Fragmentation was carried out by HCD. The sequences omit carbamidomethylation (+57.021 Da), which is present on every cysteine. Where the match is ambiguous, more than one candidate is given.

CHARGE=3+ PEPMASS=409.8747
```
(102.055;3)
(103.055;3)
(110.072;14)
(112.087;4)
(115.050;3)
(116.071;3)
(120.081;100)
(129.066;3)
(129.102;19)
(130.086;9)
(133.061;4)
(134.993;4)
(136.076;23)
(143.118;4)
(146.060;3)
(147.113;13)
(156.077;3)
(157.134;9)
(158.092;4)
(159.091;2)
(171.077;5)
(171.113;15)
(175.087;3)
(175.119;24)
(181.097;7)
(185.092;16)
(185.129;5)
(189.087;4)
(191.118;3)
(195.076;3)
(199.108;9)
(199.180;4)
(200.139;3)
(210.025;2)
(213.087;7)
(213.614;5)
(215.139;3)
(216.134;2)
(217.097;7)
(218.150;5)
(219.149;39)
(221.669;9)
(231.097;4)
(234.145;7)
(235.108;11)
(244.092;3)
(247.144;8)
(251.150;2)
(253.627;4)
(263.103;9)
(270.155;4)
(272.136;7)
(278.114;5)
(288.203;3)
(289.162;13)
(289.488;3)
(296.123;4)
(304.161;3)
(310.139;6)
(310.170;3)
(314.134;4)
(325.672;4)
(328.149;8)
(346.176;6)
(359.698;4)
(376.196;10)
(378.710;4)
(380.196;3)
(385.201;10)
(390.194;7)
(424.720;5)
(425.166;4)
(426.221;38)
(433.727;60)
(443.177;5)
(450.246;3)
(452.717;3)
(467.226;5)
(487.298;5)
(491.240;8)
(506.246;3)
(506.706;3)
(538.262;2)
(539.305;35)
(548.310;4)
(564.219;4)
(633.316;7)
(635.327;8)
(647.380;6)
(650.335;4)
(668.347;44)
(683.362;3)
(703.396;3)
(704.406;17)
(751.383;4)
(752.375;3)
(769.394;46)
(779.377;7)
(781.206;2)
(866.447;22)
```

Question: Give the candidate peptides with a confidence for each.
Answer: VFDPTEIHNR
Confidence in the match: confident, 99%

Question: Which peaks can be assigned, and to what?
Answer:
102.055 → imm E
110.072 → imm H
112.087 → imm R-NH3
120.081 → imm F
158.092 → y1-NH3
171.113 → PT-CO internal
175.119 → y1
181.097 → PT-H2O internal
185.092 → DP-CO internal
199.108 → PT internal
213.087 → DP internal
213.614 → y3++
219.149 → a2
231.097 → TE internal
235.108 → FD-CO internal
247.144 → b2
251.150 → IH internal
263.103 → FD internal
270.155 → y4++
272.136 → y2-NH3
289.162 → y2
289.488 → y7+++
296.123 → DPT-H2O internal
310.139 → PTE-H2O internal
314.134 → DPT internal
325.672 → y5-H2O++
328.149 → PTE internal
376.196 → y6-H2O++
385.201 → y6++
424.720 → y7-H2O++
426.221 → y3
433.727 → y7++
443.177 → DPTE internal
491.240 → y8++
539.305 → y4
650.335 → y5-H2O
668.347 → y5
751.383 → y6-H2O
752.375 → y6-NH3
769.394 → y6
866.447 → y7